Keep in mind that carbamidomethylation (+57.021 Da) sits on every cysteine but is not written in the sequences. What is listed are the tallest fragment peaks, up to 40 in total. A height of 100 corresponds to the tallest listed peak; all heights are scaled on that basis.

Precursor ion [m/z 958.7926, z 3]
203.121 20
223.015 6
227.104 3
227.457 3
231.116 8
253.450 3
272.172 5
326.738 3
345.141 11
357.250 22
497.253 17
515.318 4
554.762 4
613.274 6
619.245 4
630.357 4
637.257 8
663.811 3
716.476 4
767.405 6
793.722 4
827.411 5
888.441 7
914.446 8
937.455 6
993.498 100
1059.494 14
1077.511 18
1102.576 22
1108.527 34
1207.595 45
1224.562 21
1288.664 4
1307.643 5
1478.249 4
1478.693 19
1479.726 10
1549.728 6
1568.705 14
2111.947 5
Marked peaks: a2 at 203.121, int. PE at 227.104, b2 at 231.116, int. TAGD at 345.141, y3 at 357.250, y9++ at 497.253, y5 at 515.318, y10++ at 554.762, b6 at 613.274, int. PEHDSA at 637.257, y7 at 767.405, b8 at 827.411, b9 at 914.446, y9 at 993.498, b10-H2O at 1059.494, b10 at 1077.511, y10 at 1108.527, y11 at 1207.595, b11 at 1224.562, y12-H2O at 1288.664, y14 at 1478.693, y15 at 1549.728, b15 at 1568.705
Assignment: MVTGHSLTSYFTAGDVVDPEHDSAPLK
Conf.: very high, 99%
Mods: none
Monoisotopic mass: 2873.3542 Da
Precursor mass error: +0.6 ppm
Intensity explained: 80%
Cleavages seen: 15 of 26
Protein match: Copper-containing nitrite reductase (NVIE_000600, A0A060HF44)
Position in protein: 39-65
Protein's organism: Nitrososphaera viennensis
Precursor neutral mass: 2873.356 Da
Order not fixed by the main ion series: M1-V2, T3-S6, L7-T8, G14-D15, P19-E20, H21-D22, S23-A24, P25-K27

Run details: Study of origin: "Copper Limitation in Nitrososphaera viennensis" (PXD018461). Species: Nitrososphaera viennensis EN76. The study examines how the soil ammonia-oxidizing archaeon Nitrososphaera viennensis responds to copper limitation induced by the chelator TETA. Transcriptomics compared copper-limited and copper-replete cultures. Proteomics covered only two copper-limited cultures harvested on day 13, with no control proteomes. Biomass filtered, bead-beating lysis, TRIzol protein extraction, methanol/acetone wash, in-solution Lys-C/trypsin digestion, desalting; 0.5 µg peptides on EASY-Spray C18, label-free DDA HCD on Q Exactive Plus. Sample conditions: strain: EN76; material: cells; treatment: copper limitation (TETA chelator); time: 13 days; extract: TRIzol protein extract. For digestion, trypsin was used. Measured on Q Exactive Plus. Fragment m/z values are singly charged equivalents where a charge could be assigned, and as recorded otherwise.